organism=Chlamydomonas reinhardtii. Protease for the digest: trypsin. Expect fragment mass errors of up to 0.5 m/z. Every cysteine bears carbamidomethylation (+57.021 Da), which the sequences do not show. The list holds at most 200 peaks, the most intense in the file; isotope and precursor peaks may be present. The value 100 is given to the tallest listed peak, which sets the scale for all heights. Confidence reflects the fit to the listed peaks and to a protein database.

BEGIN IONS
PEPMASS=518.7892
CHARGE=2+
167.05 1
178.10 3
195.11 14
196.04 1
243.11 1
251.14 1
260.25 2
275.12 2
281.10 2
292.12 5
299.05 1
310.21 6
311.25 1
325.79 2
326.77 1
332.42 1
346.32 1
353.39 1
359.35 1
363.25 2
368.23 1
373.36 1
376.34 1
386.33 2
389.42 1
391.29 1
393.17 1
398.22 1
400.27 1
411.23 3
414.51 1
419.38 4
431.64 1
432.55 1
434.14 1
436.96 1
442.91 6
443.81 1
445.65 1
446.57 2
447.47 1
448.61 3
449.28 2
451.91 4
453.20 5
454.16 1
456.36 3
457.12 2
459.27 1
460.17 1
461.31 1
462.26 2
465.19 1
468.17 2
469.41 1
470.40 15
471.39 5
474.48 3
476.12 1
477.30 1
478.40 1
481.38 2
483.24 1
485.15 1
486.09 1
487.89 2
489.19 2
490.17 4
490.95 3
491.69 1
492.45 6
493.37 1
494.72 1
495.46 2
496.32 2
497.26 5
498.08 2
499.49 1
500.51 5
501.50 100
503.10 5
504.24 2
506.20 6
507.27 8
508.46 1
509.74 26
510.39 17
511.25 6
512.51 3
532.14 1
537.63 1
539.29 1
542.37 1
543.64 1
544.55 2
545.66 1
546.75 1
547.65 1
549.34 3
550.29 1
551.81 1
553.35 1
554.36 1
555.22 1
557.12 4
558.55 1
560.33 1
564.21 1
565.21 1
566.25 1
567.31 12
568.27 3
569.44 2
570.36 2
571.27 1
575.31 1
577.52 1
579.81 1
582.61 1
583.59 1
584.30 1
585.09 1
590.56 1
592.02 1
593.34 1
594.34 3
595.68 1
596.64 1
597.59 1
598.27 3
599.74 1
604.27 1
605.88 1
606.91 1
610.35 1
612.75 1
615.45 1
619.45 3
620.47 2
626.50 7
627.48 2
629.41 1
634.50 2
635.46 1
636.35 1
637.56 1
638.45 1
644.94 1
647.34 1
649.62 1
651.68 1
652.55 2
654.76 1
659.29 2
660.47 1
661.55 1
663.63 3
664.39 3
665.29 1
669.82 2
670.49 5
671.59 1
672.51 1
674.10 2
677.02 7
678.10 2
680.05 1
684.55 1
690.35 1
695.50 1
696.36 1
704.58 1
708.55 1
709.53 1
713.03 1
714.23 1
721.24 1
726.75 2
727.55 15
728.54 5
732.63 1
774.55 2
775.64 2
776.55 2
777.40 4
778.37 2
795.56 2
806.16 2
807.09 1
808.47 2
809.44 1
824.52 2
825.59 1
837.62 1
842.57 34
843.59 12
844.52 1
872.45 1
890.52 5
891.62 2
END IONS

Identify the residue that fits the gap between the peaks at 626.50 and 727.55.
A difference of 101.05 is observed; it matches threonine (T), residue mass 101.05.

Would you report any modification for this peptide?
No, nothing to report.

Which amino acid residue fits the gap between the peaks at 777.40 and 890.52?
Observed difference: 113.12. Matching residue: leucine or isoleucine (L/I). Residue mass: 113.08.

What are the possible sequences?
GHDTGVPLLK
Est. probability: 0.99

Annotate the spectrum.
b2 = 195.11 | b3-H2O = 292.12 | b3 = 310.21 | b4 = 411.23 | y4 = 470.40 | y4 M+1 = 471.39 | precursor-H2O²⁺ = 509.74 | b6-H2O = 549.34 | b6-H2O M+1 = 550.29 | b6 = 567.31 | b6 M+1 = 568.27 | y6 = 626.50 | y6 M+1 = 627.48 | b7 = 664.39 | b7 M+1 = 665.29 | y7 = 727.55 | y7 M+1 = 728.54 | b8 = 777.40 | b8 M+1 = 778.37 | y8 = 842.57 | y8 M+1 = 843.59 | b9 = 890.52 | b9 M+1 = 891.62

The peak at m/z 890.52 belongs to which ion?
m/z: 890.52 | Ion: b9 | Description: the first 9 residues (GHDTGVPLL), charge 1+

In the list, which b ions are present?
b2, b3, b4, b6, b7, b8 and b9.

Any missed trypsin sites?
No missed sites.

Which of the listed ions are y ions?
y4, y6, y7 and y8.